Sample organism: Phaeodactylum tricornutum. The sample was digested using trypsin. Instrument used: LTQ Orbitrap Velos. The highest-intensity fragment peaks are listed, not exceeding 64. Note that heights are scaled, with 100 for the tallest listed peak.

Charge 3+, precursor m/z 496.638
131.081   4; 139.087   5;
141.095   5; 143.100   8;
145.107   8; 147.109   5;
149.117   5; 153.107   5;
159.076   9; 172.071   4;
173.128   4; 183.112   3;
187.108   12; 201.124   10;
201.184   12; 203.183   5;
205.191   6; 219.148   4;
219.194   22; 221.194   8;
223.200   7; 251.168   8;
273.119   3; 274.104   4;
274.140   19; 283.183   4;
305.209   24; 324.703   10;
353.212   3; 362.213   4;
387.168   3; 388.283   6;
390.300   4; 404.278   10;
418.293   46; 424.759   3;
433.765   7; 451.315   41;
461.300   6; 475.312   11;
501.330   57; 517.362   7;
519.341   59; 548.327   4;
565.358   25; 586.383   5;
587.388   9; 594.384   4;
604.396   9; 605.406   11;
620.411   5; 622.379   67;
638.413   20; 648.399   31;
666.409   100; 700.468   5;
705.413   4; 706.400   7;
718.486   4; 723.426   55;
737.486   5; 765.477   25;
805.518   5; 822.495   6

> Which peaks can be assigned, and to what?
451.315	y1 +K[iTRAQ8plex]
565.358	y2 +N
283.183	y2 2+
622.379	y3 +G
723.426	y4 +T
362.213	y4 2+
822.495	y5 +V
418.293	b1 +[iTRAQ8plex]-L
519.341	b2 +T
666.409	b3 +F
765.477	b4 +V
548.327	y2-NH3
705.413	y4-H2O
706.400	y4-NH3
353.212	y4-H2O 2+
501.330	b2-H2O
648.399	b3-H2O
390.300	a1
638.413	a3
737.486	a4
131.081	int TG-CO
159.076	int TG
172.071	int GN
173.128	int VT-CO
183.112	int VT-H2O
201.124	int VT
273.119	int TGN
305.209	whole tag

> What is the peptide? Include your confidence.
[iTRAQ8plex]-LTFVTGNK[iTRAQ8plex]
Estimated probability: 99%
Could also be: none found

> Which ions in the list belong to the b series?
b1, b2, b3 and b4.

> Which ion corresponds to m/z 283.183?
For m/z 283.183, the assignment is y2 2+: the last 2 residues (NK), charge 2+.

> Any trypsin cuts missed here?
No site was missed.